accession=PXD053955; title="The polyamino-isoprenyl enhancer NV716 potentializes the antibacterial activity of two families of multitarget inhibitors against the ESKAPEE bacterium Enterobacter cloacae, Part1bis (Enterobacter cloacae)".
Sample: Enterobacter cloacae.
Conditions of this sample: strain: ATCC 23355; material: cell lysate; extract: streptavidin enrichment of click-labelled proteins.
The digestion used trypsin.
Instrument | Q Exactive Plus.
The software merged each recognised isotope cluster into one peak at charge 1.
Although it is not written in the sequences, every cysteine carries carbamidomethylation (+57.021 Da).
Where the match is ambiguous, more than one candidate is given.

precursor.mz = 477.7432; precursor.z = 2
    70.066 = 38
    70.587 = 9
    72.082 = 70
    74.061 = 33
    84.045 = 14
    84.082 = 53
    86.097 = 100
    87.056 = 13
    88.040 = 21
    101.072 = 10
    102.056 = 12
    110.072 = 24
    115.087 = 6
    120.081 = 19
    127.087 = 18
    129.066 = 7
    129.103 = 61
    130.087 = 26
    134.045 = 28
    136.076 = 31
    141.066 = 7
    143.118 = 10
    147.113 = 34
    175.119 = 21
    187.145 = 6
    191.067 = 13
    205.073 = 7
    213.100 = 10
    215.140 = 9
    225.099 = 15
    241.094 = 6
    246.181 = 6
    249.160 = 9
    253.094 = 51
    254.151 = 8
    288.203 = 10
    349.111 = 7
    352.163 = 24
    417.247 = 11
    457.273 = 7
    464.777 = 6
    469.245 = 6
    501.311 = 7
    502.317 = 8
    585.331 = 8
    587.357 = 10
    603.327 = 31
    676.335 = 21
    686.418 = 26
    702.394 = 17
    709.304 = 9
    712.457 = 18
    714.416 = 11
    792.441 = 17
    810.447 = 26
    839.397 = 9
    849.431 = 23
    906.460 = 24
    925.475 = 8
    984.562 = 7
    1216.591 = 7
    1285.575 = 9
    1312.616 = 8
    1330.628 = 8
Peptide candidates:
* (fo)-SHVWGNVK, low
* S(fo)HVWGNVK, very low
Precursor neutral mass: 953.472 Da
Ions assigned (first sequence): imm V 72.08 | y1-H2O 129.10 | imm K-NH3 84.08 | b2 253.09 | y1 147.11 | y5 603.33 | y1-NH3 130.09 | imm H 110.07 | b3 352.16 | a1 88.04 | y6 702.39 | a2 225.10 | imm N 87.06 | y4 417.25 | b6 709.30 | y2 246.18